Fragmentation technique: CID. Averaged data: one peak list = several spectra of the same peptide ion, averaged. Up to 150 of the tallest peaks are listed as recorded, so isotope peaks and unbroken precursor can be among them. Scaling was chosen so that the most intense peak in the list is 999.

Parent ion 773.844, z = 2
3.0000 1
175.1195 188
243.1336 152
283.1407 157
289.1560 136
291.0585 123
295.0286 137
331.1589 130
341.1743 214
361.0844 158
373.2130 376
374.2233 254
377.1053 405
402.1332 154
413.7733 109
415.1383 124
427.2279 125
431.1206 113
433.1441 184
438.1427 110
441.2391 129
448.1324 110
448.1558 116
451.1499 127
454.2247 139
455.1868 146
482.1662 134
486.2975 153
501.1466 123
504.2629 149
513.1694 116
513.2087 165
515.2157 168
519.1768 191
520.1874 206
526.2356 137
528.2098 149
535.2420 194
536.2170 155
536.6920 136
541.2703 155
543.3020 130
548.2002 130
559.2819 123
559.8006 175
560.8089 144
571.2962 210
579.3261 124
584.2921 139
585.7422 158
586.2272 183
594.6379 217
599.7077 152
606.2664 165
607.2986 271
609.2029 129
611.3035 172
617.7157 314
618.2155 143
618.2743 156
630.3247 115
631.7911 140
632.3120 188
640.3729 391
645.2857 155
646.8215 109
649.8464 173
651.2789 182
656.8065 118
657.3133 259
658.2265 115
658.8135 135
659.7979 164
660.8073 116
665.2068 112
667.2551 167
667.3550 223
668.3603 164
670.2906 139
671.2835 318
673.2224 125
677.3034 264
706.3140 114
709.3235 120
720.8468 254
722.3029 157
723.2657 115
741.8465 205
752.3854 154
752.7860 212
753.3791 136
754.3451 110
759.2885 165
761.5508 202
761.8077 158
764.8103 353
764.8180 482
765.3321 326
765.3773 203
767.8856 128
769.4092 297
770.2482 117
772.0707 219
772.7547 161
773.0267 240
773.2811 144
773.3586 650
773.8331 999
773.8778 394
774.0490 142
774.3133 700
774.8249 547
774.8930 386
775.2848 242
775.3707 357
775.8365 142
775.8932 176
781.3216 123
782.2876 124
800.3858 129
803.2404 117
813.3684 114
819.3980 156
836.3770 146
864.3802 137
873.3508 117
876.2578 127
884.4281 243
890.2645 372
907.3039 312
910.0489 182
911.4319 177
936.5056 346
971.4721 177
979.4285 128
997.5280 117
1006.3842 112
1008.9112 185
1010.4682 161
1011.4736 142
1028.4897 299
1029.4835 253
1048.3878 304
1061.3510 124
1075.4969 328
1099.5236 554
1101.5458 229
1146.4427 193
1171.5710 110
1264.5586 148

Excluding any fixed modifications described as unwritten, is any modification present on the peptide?
Yes, report oxidation on M3.

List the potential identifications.
NDM[Oxidation]AAGSDEPGLPTR
Estimated probability: 99%
Also possible: n/a

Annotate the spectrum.
p++ = 773.8331, y11+ = 1099.5236, p-H2O++ = 764.8180, b3+ = 377.1053, y6+ = 640.3729, y3+ = 373.2130, b9-NH3+ = 890.2645, p-NH3++ = 765.3321, b9+ = 907.3039, y10+ = 1028.4897, y7+ = 769.4092, y10+ isotope = 1029.4835, y8+ = 884.4281, b5+ = 519.1768, y1+ = 175.1195, y9+ = 971.4721, y10-H2O+ = 1010.4682, y11-H2O++ = 541.2703, y7-NH3+ = 752.3854, y4+ = 486.2975, b5-CH4SO+ = 455.1868, y10-H2O+ isotope = 1011.4736, y7-NH3+ isotope = 753.3791, y5+ = 543.3020, b11+ = 1061.3510, b4-NH3+ = 431.1206, b4+ = 448.1324

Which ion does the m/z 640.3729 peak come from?
That peak, m/z 640.3729, is y6+: the last 6 residues (PGLPTR), charge 1+.

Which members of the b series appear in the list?
b3, b4, b5, b9 and b11.

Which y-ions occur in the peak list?
y1, y3, y4, y5, y6, y7, y8, y9, y10 and y11.